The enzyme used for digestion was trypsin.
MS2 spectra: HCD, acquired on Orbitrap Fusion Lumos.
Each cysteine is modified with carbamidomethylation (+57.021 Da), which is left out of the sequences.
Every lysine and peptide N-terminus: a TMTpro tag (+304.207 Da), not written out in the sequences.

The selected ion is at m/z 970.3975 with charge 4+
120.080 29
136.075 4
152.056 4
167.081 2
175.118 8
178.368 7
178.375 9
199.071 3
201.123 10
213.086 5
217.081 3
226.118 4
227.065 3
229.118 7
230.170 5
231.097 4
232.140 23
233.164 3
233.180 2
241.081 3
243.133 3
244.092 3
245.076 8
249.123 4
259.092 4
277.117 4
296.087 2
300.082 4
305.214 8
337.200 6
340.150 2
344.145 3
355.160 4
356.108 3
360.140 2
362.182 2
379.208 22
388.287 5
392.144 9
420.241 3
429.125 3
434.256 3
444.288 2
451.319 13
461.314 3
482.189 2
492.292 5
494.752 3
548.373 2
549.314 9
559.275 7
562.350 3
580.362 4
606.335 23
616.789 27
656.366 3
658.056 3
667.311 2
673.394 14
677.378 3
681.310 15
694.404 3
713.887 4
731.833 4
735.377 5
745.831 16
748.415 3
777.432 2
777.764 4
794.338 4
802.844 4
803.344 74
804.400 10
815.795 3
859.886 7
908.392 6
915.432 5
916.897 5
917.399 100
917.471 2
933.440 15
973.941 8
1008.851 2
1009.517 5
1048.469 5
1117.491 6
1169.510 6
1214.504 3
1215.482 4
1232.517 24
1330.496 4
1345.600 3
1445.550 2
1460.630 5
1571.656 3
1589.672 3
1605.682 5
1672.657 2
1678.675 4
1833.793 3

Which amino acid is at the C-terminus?
The residue is arginine (R).

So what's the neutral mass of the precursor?
By the relation M = (m/z − 1.00728) × 4, M is 3877.561 Da.

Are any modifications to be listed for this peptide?
Yes, list phosphorylation on S20 and phosphorylation on S23.

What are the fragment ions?
y1 +R 175.12
y2 +G 232.14
y3 +F 379.21
y4 +L 492.29
y5 +G 549.31
y6 +G 606.34
y7 +E 735.38
b1 +R 461.31
b3 +PD 673.39
b3^2 337.20
b6^2 +GEE 494.75
b7^2 +E 559.28
b8^2 +D 616.79
b9^2 +E 681.31
b10^2 +E 745.83
b11 +D 1605.68
b11^2 803.34
b12^2 +I 859.89
b13 +D 1833.79
b13^2 917.40
b14^2 +L 973.94
b17^2 +FED 1169.51
y3-NH3 362.18
y8-H3PO4 804.40
y9-H3PO4 933.44
y10-H3PO4 1048.47
y12-H3PO4 1330.50
b3-NH3 656.37
b11-H2O^2 794.34
b13-H2O^2 908.39
int DI-CO 201.12
int PD 213.09
int ED-CO 217.08
int ED-H2O 227.07
int DI 229.12
int EE-CO 231.10
int EE-H2O 241.08
int EGG 244.09
int ED 245.08
int FE-CO 249.12
int EE 259.09
int FE 277.12
int DID 344.15
int FED 392.14
immonium F 120.08
cleaved tag 305.21

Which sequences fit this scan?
{"RPDGEEEDEEDIDLFEDIDS[+79.9663]DES[+79.9663]EGGLFGR": "99%"}

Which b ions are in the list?
b1, b3, b6, b7, b8, b9, b10, b11, b12, b13, b14 and b17.

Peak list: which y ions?
y1, y2, y3, y4, y5, y6 and y7.